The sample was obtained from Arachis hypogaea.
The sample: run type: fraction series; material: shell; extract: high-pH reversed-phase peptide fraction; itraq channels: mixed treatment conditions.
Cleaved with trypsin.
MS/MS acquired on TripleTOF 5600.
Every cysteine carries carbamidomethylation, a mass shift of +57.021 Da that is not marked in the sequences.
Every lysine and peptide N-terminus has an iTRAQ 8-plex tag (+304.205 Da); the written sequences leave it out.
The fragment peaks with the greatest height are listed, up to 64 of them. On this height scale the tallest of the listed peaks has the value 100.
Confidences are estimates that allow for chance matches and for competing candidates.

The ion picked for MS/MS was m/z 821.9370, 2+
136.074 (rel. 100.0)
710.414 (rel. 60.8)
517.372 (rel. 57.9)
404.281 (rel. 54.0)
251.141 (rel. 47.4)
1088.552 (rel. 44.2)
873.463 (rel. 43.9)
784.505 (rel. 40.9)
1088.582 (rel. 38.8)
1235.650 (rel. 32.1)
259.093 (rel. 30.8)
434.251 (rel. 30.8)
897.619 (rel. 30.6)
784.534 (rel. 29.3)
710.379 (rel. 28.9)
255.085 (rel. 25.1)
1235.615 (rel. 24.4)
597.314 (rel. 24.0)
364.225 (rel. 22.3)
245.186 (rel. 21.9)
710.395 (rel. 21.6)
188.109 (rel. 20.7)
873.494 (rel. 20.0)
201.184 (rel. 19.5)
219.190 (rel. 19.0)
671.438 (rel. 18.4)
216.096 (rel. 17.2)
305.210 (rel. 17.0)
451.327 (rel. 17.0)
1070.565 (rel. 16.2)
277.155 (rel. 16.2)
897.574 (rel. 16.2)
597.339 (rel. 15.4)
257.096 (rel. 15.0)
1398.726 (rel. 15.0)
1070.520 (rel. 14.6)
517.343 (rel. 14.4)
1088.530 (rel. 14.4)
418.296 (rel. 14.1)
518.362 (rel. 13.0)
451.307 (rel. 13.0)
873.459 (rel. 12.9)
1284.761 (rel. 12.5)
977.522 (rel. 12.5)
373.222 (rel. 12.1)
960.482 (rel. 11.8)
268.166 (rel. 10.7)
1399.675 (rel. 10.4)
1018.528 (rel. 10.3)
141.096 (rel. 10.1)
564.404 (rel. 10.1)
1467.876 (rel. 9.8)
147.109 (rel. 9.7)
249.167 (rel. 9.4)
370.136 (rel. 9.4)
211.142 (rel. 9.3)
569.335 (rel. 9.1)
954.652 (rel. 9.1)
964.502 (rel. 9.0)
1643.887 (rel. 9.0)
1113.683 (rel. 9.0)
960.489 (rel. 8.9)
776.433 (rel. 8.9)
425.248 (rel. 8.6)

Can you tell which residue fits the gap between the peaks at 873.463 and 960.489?
A residue mass of 87.032, that of serine (S), matches the observed gap of 87.026.

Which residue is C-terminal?
Leucine or isoleucine (L/I).

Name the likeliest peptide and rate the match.
EYLYSQFYLL
Certainty: 0.99

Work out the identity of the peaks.
136.07 is imm(Y) | 245.19 is y2 | 305.21 is tag ion | 434.25 is b1 | 597.31 is b2 | 710.40 is b3 | 873.46 is b4 | 960.49 is b5 | 1070.52 is b6-H2O | 1088.55 is b6 | 1235.62 is b7

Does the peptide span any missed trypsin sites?
No, none.

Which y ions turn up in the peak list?
y2.

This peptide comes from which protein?
Cleavage and polyadenylation specificity factor subunit 2 (Ahy_A05g021957, A0A445CZ66), residues 724 to 733.

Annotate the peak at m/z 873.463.
m/z 873.463 = b4; the first 4 residues (EYLY), charge 1+.